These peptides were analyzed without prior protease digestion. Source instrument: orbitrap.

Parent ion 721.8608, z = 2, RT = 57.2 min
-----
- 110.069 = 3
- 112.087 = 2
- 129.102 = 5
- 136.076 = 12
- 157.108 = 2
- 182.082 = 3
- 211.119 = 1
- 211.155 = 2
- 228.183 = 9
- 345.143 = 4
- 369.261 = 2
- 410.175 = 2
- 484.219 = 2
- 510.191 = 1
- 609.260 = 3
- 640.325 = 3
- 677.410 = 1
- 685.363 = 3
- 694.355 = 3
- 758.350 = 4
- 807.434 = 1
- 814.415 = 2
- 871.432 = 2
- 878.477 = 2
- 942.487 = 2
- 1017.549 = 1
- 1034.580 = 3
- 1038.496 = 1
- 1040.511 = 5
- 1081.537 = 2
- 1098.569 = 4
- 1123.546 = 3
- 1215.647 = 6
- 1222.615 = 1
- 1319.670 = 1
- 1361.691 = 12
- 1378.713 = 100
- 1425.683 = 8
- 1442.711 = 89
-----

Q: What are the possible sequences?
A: RVM[+15.9949]PEEIARYY (99%)

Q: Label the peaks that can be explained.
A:
112.087 imm(R-NH3)
136.076 imm(Y)
182.082 y1+
228.183 a2+
345.143 y2+
484.219 y3-NH3+
685.363 y5+
694.355 b6-CH4SO+
758.350 b6+
807.434 b7-CH4SO+
814.415 y6+
871.432 b7+
878.477 b8-CH4SO+
942.487 b8+
1034.580 b9-CH4SO+
1040.511 y8+
1081.537 b9-NH3+
1098.569 b9+
1123.546 y9-CH4SO+
1222.615 y10-CH4SO+
1442.711 prec+

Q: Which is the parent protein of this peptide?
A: Oxidative stress-induced growth inhibitor 2 (OSGIN2, Q9Y236), residues 169 to 179.

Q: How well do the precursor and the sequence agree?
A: Error +3.2 ppm vs. calculated m/z 721.8585.

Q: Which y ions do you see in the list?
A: y1, y2, y5, y6 and y8.

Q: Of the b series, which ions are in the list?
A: b6, b7, b8 and b9.